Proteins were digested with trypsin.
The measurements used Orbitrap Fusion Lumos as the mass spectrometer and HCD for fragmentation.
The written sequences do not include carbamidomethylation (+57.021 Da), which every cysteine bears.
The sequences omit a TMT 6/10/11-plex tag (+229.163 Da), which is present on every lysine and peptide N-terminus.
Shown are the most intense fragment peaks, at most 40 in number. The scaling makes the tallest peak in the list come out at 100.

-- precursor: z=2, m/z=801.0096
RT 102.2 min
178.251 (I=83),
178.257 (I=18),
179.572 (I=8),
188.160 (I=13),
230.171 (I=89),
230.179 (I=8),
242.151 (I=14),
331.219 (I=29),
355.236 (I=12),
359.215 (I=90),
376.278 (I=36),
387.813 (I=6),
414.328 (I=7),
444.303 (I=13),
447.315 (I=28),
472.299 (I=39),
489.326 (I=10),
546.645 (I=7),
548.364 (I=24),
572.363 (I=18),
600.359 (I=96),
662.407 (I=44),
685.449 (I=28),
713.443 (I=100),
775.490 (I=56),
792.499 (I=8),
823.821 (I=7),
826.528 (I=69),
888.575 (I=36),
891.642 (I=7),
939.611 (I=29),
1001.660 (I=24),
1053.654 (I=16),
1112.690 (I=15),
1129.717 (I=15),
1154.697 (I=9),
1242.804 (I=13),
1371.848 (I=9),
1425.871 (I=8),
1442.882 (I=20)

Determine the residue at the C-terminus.
K, that is, lysine.

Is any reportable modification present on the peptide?
No, none to report.

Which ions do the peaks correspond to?
713.443 b4
600.359 b3
359.215 b1
230.171 whole tag
826.528 b5
775.490 y5
662.407 y4
472.299 b2
376.278 y1
888.575 y6
939.611 b6
331.219 a1
447.315 y2
685.449 a4
1001.660 y7
548.364 y3
572.363 a3
1053.654 b7
1112.690 y8-NH3
1129.717 y8
242.151 int(IQ)
444.303 a2
1242.804 y9
355.236 int(IQL)
1154.697 b8
792.499 precursor-NH3(2+)

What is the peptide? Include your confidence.
EIQLILNTAK (99%)

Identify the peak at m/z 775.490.
The ion observed at m/z 775.490 is y5. It represents the last 5 residues (LNTAK), charge 1+.

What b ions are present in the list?
b1, b2, b3, b4, b5, b6, b7 and b8.

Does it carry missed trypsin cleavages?
No, none.

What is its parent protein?
Aspartate carbamoyltransferase catalytic subunit (pyrB, B8FT13), residues 18 to 27.